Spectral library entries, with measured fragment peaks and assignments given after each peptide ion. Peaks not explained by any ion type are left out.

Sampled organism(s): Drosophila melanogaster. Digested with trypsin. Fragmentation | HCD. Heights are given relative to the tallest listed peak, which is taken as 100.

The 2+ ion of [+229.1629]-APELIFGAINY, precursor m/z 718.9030
120.081 66 Imm-F
136.076 13 Imm-Y
177.102 7 FG-CO internal
182.081 6 y1+
205.097 24 FG internal
227.103 12 PE internal
228.134 4 IN internal
230.170 37 whole tag
273.212 19 a1+
276.135 7 FGA internal
279.098 10 y2-NH3+
296.124 4 y2+
301.207 38 b1+
318.181 3 IFG internal
340.187 11 PEL internal
499.308 10 a3+
527.303 65 b3+
612.392 23 a4+
640.387 100 b4+
725.476 10 a5+
753.471 53 b5+
900.538 8 b6+
957.560 13 b7+
How sure: 0.99

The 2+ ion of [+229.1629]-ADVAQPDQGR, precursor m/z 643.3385
101.071 26 Imm-Q
158.092 36 y1-NH3+
175.119 54 y1+
213.087 17 PD internal
230.171 77 whole tag
273.212 12 a1+
341.146 13 QPD internal
342.188 17 y3-H2O+
360.198 61 y3+
416.234 100 b2+
515.303 48 b3+
555.253 17 y5-NH3+
586.340 21 b4+
714.401 19 b5+
870.443 13 y8+
How sure: 0.99